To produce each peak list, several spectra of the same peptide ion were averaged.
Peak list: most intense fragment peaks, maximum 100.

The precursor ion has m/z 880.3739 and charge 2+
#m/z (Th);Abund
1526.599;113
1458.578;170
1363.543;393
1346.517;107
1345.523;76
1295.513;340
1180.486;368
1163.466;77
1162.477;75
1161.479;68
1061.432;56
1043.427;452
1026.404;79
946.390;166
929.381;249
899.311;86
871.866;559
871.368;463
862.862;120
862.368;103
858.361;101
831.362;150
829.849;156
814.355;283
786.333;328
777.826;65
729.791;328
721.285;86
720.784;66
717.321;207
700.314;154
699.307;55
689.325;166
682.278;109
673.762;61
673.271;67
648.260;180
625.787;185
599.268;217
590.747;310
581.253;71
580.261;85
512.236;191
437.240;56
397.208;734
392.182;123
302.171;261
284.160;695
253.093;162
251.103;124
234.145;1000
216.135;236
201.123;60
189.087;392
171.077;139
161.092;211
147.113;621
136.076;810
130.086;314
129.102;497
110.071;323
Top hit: TSLYDHNDNTSDYSK
Confidence: 99%
Theoretical neutral mass: 1758.7333 Da
Share of listed intensity explained: 95%
Cleavages seen: 14 of 14
Order not shown by the fragments: none
Peak labels:
m/z 110.071: imm. H
m/z 129.102: y1-H2O
m/z 130.086: y1-NH3
m/z 136.076: imm. Y
m/z 147.113: y1
m/z 161.092: a2
m/z 171.077: b2-H2O
m/z 189.087: b2
m/z 201.123: int SL
m/z 216.135: y2-H2O
m/z 234.145: y2
m/z 251.103: int YS
m/z 253.093: int DH
m/z 284.160: b3-H2O
m/z 302.171: b3
m/z 392.182: int LYD
m/z 397.208: y3
m/z 512.236: y4
m/z 580.261: b5
m/z 590.747: y10(2+)
m/z 599.268: y5
m/z 648.260: y11(2+)
m/z 673.271: b12-H2O(2+)
m/z 673.762: b12-NH3(2+)
m/z 682.278: b12(2+)
m/z 689.325: a6
m/z 699.307: b6-H2O
m/z 700.314: y6
m/z 717.321: b6
m/z 720.784: y12-H2O(2+)
m/z 721.285: y12-NH3(2+)
m/z 729.791: y12(2+)
m/z 777.826: y13-NH3(2+)
m/z 786.333: y13(2+)
m/z 814.355: y7
m/z 829.849: y14(2+)
m/z 831.362: b7
m/z 871.368: precursor-H2O(2+)
m/z 871.866: precursor-NH3(2+)
m/z 929.381: y8
m/z 946.390: b8
m/z 1026.404: y9-NH3
m/z 1043.427: y9
m/z 1161.479: b10
m/z 1162.477: y10-H2O
m/z 1163.466: y10-NH3
m/z 1180.486: y10
m/z 1295.513: y11
m/z 1345.523: b12-H2O
m/z 1346.517: b12-NH3
m/z 1363.543: b12
m/z 1458.578: y12
m/z 1526.599: b13

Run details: The sample originates from Escherichia coli. These are HCD spectra.